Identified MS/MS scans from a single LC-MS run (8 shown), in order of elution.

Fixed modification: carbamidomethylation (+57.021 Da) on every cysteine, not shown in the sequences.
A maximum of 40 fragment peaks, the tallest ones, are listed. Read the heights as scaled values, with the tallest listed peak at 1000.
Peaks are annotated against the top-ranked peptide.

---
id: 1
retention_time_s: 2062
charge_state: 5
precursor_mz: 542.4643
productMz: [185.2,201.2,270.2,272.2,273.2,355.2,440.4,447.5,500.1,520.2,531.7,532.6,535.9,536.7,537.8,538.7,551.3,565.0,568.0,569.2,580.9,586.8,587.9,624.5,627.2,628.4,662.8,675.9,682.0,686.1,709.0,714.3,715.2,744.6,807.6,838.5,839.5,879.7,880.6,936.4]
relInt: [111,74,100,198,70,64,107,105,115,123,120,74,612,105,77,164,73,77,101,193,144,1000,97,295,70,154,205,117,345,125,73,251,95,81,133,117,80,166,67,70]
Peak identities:
272.2 → y(2)
201.2 → y(3)²⁺
500.1 → y(8)²⁺
628.4 → y(10)²⁺
686.1 → y(11)²⁺
807.6 → y(13)²⁺
879.7 → y(15)²⁺
586.8 → y(15)³⁺
936.4 → y(16)²⁺
624.5 → y(16)³⁺
662.8 → y(17)³⁺
682.0 → y(18)³⁺
714.3 → y(19)³⁺
185.2 → b(2)
440.4 → b(5)
569.2 → b(6)
838.5 → b(9)
551.3 → b(6)-H2O
568.0 → b(13)-H2O²⁺ or y(14)³⁺
839.5 → b(9) M+1
Ranked matches:
1. SPAPSEPGDIGSGWDKEKPSREEPR, probability 99%
Bond coverage: 13 of 24
Protein's organism: Methylorubrum extorquens
Precursor neutral mass: 2707.285 Da

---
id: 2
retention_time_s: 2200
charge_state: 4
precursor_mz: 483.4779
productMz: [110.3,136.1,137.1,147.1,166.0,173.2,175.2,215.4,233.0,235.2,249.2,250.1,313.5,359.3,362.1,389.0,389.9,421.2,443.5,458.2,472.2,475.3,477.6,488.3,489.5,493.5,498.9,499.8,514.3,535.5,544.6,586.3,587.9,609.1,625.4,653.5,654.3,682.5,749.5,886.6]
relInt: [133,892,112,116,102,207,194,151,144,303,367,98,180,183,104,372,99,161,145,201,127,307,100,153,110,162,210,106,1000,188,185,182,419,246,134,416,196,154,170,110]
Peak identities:
175.2 → y(1)
389.0 → y(3)
488.3 → y(4)
682.5 → y(6)
544.6 → y(10)²⁺
587.9 → y(11)²⁺
653.5 → y(12)²⁺
514.3 → y(14)³⁺
249.2 → a(2)
625.4 → y(5) or b(11)²⁺
110.3 → Imm-H
136.1 → Imm-Y
389.9 → y(3) M+1
Ranked matches:
1. YLDPHMSGSCTGHVTLR, probability 99%
Bond coverage: 8 of 16
Protein's organism: Methylorubrum extorquens
Precursor neutral mass: 1929.882 Da

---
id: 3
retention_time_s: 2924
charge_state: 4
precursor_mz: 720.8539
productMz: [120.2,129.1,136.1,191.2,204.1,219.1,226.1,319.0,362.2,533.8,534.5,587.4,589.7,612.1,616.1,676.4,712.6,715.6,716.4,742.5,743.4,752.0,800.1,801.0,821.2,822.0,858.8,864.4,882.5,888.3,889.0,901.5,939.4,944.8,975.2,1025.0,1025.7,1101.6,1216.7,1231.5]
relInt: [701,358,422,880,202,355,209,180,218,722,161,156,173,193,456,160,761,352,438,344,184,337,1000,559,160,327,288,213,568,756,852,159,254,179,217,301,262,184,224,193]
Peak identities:
362.2 → y(4)
742.5 → y(8)
587.4 → y(12)²⁺
616.1 → y(13)²⁺
800.1 → y(17)²⁺
533.8 → y(17)³⁺
939.4 → y(19)²⁺
1025.0 → y(21)²⁺
1231.5 → y(25)²⁺
864.4 → y(26)³⁺
888.3 → y(27)³⁺
219.1 → b(2)
129.1 → y(1)-H2O
1101.6 → b(11)-H2O
191.2 → a(2)
120.2 → Imm-F
136.1 → Imm-Y
743.4 → y(8) M+1
Ranked matches:
1. AFAEDGKLTADYPASIGSSEKPAPDGSAK, probability 90%
Bond coverage: 10 of 28
Precursor neutral mass: 2879.386 Da

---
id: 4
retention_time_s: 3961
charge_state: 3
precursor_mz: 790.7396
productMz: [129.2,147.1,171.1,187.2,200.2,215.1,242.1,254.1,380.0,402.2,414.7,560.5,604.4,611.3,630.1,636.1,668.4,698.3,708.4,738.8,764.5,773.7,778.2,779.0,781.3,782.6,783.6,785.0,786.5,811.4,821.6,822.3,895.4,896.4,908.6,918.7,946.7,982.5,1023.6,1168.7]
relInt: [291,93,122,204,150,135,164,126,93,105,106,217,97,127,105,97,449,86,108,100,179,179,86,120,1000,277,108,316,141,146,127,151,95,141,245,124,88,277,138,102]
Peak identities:
147.1 → y(1)
611.3 → y(5)
668.4 → y(6)
781.3 → y(7)
895.4 → y(8)
982.5 → y(9)
1168.7 → y(11)
242.1 → b(2)
738.8 → b(14)²⁺
129.2 → y(1)-H2O
764.5 → y(7)-NH3
786.5 → b(15)-H2O²⁺
785.0 → p-H2O³⁺
Ranked matches:
1. LKPEEYQGGVTSVSNLGM[Oxidation]FGIK, probability 90%
Bond coverage: 8 of 21
Precursor neutral mass: 2369.197 Da

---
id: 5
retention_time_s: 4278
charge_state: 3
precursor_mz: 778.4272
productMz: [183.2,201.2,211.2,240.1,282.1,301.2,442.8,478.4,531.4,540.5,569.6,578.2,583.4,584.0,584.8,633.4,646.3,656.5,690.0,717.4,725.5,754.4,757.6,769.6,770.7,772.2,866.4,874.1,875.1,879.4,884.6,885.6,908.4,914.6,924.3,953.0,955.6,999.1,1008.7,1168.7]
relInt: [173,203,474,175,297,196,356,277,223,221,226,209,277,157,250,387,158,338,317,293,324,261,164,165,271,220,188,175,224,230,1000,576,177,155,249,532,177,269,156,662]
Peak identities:
569.6 → y(5)
656.5 → y(6)
884.6 → y(8)
442.8 → y(8)²⁺
955.6 → y(9)
478.4 → y(9)²⁺
583.4 → y(11)²⁺
201.2 → b(2)
1168.7 → b(12)
584.8 → b(12)²⁺
633.4 → b(13)²⁺
690.0 → b(14)²⁺
725.5 → b(15)²⁺
769.6 → y(7)-H2O
183.2 → b(2)-H2O
240.1 → b(3)-H2O
540.5 → b(11)-H2O²⁺
874.1 → b(18)-H2O²⁺
885.6 → y(8) M+1
Ranked matches:
1. SLGSARPELEGAPLAPMSPAIIR, probability 90%
Bond coverage: 7 of 22
Precursor neutral mass: 2332.260 Da

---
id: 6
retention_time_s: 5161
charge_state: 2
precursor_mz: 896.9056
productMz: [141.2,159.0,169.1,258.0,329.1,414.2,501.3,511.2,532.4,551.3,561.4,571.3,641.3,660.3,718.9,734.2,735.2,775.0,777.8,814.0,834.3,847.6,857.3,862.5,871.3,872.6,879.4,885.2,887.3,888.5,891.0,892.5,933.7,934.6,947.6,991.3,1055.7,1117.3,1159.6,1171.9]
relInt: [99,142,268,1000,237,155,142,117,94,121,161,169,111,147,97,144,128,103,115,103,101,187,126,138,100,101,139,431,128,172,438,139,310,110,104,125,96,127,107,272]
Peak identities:
258.0 → y(3)
660.3 → y(7)
329.1 → b(3)
641.3 → b(6)
933.7 → b(8)
571.3 → y(6)-H2O
414.2 → a(4)
159.0 → Imm-W
934.6 → b(8) M+1
Ranked matches:
1. AAWIQAYEEAATDDPAA, probability 90%
Bond coverage: 5 of 16
Precursor neutral mass: 1791.797 Da

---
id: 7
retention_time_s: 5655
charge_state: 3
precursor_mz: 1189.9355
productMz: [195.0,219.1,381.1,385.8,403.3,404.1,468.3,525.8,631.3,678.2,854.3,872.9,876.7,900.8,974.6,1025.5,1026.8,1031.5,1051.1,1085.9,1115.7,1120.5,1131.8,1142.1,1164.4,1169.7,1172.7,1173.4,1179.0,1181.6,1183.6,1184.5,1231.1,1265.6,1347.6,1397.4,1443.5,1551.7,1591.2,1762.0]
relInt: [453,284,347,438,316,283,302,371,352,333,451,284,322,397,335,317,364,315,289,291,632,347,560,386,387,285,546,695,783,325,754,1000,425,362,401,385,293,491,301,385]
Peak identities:
403.3 → y(4)
631.3 → y(6)
195.0 → b(2)
381.1 → b(4)
468.3 → b(5)
678.2 → b(7)
854.3 → b(16)²⁺
1026.8 → b(19)²⁺
1551.7 → b(15)-H2O
Ranked matches:
1. GHEGSPLVVGNIM[Oxidation]YVHTPFPNIVYALDLDQGAK, probability 90%
Bond coverage: 8 of 32
Precursor neutral mass: 3566.785 Da

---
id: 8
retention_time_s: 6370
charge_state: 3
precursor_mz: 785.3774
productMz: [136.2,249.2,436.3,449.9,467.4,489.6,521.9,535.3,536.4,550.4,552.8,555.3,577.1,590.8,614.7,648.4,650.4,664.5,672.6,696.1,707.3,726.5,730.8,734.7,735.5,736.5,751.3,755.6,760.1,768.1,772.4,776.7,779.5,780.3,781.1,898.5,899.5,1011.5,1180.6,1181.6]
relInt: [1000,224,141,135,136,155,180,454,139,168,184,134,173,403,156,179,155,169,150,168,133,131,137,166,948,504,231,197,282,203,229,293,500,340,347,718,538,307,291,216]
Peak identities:
436.3 → y(3)
535.3 → y(4)
648.4 → y(5)
735.5 → y(6)
898.5 → y(7)
449.9 → y(7)²⁺
1011.5 → y(8)
555.3 → b(9)²⁺
1180.6 → b(10)
590.8 → b(10)²⁺
672.6 → b(11)²⁺
779.5 → p-H2O³⁺
136.2 → Imm-Y
536.4 → y(4) M+1
736.5 → y(6) M+1
1181.6 → b(10) M+1
Ranked matches:
1. DIGRYEEDMAYLYSLVNFR, probability 99%
Bond coverage: 8 of 18
Precursor neutral mass: 2353.110 Da

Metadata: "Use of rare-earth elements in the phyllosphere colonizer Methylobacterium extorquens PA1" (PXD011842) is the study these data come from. The sample derives from Methylorubrum extorquens PA1. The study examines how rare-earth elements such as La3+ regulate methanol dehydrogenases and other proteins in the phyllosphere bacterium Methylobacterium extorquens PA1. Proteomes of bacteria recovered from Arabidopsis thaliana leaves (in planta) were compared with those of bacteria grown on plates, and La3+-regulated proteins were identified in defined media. Experimental condition: strain: PA1; material: bacterial cells; setting: in planta (Arabidopsis thaliana phyllosphere). Enzyme used for proteolysis: trypsin. For these measurements the instrument was Orbitrap Fusion and fragmentation was done by HCD. Fragment m/z values are accurate only to about 0.5.